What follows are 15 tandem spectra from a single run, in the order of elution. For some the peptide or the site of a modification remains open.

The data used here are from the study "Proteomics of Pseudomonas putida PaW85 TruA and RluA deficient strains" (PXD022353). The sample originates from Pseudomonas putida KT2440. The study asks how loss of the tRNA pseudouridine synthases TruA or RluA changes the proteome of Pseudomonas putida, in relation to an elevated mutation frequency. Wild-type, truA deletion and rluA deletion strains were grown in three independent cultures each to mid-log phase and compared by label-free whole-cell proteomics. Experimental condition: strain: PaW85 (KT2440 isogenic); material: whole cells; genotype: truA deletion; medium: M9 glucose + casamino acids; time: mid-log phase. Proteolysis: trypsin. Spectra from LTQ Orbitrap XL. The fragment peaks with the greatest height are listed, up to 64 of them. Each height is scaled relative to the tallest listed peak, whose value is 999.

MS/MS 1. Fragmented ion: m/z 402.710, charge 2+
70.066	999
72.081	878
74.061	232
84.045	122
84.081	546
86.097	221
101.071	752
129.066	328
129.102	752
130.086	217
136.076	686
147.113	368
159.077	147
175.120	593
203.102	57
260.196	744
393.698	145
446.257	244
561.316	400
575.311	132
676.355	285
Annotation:
147.113: y1
260.196: y2
446.257: y4
575.311: y5
676.355: y6
129.066: b2
129.102: y1-H2O
130.086: y1-NH3
101.071: a2
393.698: precursor-H2O++
74.061: Imm-T
84.045: Imm-E-H2O
84.081: Imm-K-NH3
86.097: Imm-L/I
First choice: GATEADLK (95%)
Modified residues: none
Source protein: Chaperone protein DnaJ (dnaJ, Q88DU3)
Protein positions: 15-22
Order taken from the database: G1-A2, A5-D6

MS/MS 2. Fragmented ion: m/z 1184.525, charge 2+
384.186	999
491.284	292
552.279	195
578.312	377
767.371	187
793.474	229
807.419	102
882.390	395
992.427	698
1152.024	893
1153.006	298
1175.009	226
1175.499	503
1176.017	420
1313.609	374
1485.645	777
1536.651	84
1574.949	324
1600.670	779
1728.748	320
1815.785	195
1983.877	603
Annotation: -
First choice: not identified

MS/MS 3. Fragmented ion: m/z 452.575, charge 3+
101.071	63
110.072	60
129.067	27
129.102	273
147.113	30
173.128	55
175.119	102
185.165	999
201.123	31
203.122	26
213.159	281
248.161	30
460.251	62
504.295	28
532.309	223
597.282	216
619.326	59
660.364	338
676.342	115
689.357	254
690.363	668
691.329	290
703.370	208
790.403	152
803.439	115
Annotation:
147.113: y1
248.161: y2
532.309: y5
660.364: y7
201.123: b2
597.282: b6
129.102: y1-H2O
173.128: a2
101.071: Imm-Q
110.072: Imm-H
First choice: VTHMGAVGAGQVTK (90%)
Modified residues: none
Source protein: 3-hydroxyisobutyrate dehydrogenase family protein (PP_1143, Q88NR2)
Protein positions: 163-176
Order taken from the database: V1-T2, H3-A6, G8-A9, G10-V12

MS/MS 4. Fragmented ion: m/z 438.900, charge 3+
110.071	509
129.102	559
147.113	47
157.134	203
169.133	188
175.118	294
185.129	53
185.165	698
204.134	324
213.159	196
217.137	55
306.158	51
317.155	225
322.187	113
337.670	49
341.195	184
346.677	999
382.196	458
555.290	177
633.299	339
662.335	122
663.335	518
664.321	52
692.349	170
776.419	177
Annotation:
175.118: y1
306.158: y2
185.129: b2
157.134: a2
First choice: LAAYFGTATLMR (45%); else LASC[Carbamidomethyl]HTTLINGK (15%); else something else (40%)

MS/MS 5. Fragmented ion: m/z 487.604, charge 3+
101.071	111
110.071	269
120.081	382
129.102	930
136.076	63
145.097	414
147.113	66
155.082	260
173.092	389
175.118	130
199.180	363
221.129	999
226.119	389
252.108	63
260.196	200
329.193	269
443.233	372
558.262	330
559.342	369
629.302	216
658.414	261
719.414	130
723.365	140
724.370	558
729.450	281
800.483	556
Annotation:
175.118: y1
329.193: y3
443.233: y4
558.262: y5
629.302: y6
719.414: b6
724.370: y7-H2O
199.180: a2
101.071: Imm-Q
110.071: Imm-H
First choice: LINHIQLADNPGR (98%)
Modified residues: none
Source protein: Hydroxypyruvate isomerase (hyi, Q88F02)
Protein positions: 199-211
Order taken from the database: L1-Q6, P11-G12
Looks chimeric with: ATAAVVAELK (2+), giving y1 147.113, b2 173.092, y2 260.196, y5 559.342, y6 658.414, y7 729.450, y8 800.483

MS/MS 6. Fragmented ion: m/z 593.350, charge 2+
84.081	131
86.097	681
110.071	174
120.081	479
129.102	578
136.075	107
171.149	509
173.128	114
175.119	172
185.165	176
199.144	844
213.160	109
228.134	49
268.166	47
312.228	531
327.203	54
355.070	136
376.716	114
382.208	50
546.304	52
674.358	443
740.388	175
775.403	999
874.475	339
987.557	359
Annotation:
175.119: y1
546.304: y6
674.358: y8
775.403: y9
874.475: y10
987.557: y11
199.144: b2
312.228: b3
171.149: a2
185.165: internal VL-CO
213.160: internal VL
228.134: internal GIG
86.097: Imm-L/I
First choice: VVLVTGAGSGIGR (98%)
Modified residues: none
Source protein: Oxidoreductase, short chain dehydrogenase/reductase family (PP_1946, Q88LI6)
Protein positions: 11-23
Order taken from the database: G6-A7, G8-G12

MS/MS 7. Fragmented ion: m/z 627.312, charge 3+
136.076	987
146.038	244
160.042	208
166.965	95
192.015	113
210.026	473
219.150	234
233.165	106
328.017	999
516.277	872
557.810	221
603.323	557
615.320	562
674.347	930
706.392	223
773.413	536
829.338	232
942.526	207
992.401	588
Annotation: -
First choice: no confident match

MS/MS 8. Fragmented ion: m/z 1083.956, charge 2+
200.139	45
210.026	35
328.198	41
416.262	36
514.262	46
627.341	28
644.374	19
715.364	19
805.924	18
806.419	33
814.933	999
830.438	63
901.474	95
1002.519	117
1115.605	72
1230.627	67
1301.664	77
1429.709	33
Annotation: -
First choice: no confident match

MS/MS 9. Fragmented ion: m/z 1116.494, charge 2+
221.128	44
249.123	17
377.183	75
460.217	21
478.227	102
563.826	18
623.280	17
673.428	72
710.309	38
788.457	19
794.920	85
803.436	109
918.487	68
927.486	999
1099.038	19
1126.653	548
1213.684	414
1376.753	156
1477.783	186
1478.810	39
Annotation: -
First choice: no peptide assigned

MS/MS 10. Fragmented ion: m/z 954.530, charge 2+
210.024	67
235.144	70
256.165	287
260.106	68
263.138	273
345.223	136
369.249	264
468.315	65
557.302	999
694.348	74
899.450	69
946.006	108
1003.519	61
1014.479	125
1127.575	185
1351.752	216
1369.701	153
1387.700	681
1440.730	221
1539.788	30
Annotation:
345.223: y3
557.302: y5
899.450: y8
1014.479: y9
1127.575: y10
1369.701: y12
1440.730: y13
1539.788: y14
256.165: b3
369.249: b4
468.315: b5
1351.752: b13
946.006: precursor-NH3++
First choice: AAILVANKIDNIDPDVAR (99%)
Modified residues: none
Source protein: GTPase Der (der, Q88PJ3)
Protein positions: 112-129
Order taken from the database: A1-I3, N7-K8, N11-D13, P14-D15, V16-R18

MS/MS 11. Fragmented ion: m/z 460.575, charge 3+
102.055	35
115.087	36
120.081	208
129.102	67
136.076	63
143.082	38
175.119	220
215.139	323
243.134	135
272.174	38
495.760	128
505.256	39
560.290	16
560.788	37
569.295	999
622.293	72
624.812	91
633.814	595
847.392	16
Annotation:
175.119: y1
505.256: y4
495.760: y8++
569.295: y9++
633.814: y10++
243.134: b2
560.290: y9-H2O++
624.812: y10-H2O++
215.139: a2
102.055: Imm-E
120.081: Imm-F
First choice: IEFTLRDC[Carbamidomethyl]LGR (90%)
Modified residues: carbamidomethylation on C8
Source protein: Threonine--tRNA ligase (thrS, Q88K27)
Protein positions: 465-475
Order taken from the database: T4-D7, C8-G10

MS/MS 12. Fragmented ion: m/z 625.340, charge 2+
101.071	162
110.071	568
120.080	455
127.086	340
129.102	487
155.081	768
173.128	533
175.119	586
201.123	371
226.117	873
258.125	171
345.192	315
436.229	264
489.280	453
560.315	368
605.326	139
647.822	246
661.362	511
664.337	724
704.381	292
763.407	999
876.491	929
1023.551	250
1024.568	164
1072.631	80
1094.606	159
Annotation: -
First choice: no peptide assigned

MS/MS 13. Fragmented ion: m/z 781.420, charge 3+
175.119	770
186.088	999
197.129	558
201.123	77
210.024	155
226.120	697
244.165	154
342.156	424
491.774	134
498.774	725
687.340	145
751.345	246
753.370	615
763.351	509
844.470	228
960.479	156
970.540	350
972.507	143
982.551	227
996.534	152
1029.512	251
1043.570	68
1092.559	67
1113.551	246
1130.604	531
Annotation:
844.470: y8
1043.570: y10
1130.604: y11
186.088: b2
687.340: b6
982.551: b9
First choice: GQYPQIPVVMVSAQEEAAVVVK (90%)
Modified residues: none
Source protein: DNA-binding response regulator (PP_1635, Q88MD8)
Protein positions: 75-96
Order taken from the database: G1-Q2, Y3-I6, P7-V9, M10-V11, A13-Q14, E15-K22

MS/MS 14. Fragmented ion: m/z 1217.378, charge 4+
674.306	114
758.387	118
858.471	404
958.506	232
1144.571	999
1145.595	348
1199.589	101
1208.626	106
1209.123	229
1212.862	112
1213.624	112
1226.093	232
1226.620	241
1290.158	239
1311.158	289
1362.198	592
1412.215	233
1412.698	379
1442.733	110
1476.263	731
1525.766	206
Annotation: -
First choice: unassigned

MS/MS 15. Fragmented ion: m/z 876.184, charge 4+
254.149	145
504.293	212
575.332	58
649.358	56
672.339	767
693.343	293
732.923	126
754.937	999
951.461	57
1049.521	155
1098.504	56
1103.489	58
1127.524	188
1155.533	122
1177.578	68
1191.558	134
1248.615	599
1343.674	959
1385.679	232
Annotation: -
First choice: unassigned